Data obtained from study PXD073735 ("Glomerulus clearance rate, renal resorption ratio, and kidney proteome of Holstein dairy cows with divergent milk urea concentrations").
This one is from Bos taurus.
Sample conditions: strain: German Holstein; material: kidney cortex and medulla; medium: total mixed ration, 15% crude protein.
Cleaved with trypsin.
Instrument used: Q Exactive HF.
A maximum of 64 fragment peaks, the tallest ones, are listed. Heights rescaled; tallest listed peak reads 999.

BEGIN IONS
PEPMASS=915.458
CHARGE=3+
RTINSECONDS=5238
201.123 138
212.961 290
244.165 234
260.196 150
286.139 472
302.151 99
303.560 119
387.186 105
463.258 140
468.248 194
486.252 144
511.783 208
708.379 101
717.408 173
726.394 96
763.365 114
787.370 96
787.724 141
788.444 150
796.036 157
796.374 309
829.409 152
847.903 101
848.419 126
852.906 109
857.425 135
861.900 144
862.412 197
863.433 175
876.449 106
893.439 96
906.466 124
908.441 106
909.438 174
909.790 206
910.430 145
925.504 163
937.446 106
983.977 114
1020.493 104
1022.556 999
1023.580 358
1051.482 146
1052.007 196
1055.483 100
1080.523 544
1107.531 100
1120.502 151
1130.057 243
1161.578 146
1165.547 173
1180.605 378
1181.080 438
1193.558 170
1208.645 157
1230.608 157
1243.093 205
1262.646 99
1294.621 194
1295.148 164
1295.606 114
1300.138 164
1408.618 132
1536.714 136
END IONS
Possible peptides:
1. GVEVTVGHEQEEGGKWPHAGTAEVIK (0.99)
Mods: none | Molecular formula: C120H186N34O40 | Monoisotopic mass: 2743.3566 Da | Explained intensity: 55% | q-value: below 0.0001 | Residues the ladder does not order: G1-V2, H8-E9, Q10-E11, E12-G14, G20-E23, I25-K26
Peak assignments: 201.123 -> int. VT | 260.196 -> y2 | 286.139 -> b3 | 463.258 -> y9(2+) | 468.248 -> b5-H2O | 486.252 -> b5 | 511.783 -> y10(2+) | 717.408 -> y7 | 788.444 -> y8 | 852.906 -> b16-H2O(2+) | 861.900 -> b16(2+) | 908.441 -> b9 | 909.438 -> precursor-H2O(3+) | 909.790 -> precursor-NH3(3+) | 910.430 -> b17(2+) | 925.504 -> y9 | 1022.556 -> y10 | 1052.007 -> y19(2+) | 1080.523 -> y20(2+) | 1120.502 -> b22-NH3(2+) | 1130.057 -> y21(2+) | 1165.547 -> b11 | 1180.605 -> y22(2+) | 1193.558 -> b23(2+) | 1208.645 -> y11 | 1243.093 -> b24(2+) | 1294.621 -> y24(2+) | 1408.618 -> b14 | 1536.714 -> b15